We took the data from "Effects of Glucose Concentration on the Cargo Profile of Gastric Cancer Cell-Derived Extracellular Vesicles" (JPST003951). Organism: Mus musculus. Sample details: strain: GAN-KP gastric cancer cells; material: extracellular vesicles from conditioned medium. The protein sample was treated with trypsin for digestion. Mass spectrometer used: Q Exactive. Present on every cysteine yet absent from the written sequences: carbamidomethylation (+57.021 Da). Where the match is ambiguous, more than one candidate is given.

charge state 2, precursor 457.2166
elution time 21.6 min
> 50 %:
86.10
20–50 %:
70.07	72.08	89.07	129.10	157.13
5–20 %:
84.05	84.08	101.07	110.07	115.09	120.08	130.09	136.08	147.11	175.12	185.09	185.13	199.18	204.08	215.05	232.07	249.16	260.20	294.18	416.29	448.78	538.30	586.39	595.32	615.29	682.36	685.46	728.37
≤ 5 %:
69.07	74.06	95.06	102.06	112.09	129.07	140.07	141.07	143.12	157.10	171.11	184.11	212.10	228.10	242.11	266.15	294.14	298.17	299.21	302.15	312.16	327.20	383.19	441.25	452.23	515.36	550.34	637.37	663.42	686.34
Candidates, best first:
1) ACSPGFFK, probability 99%
Modifications: only the fixed ones
Error: +2.5 ppm
Cleavages seen: 5 of 7
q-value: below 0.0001
Stretches of unproven order: A1-C2, P4-G5
Matched peaks:
70.07 immonium P
84.08 immonium K-17
120.08 immonium F
129.10 y1-18
130.09 y1-17
147.11 y1
204.08 a2
232.07 b2
294.18 y2
298.17 y5^2
441.25 y3
595.32 y5
682.36 y6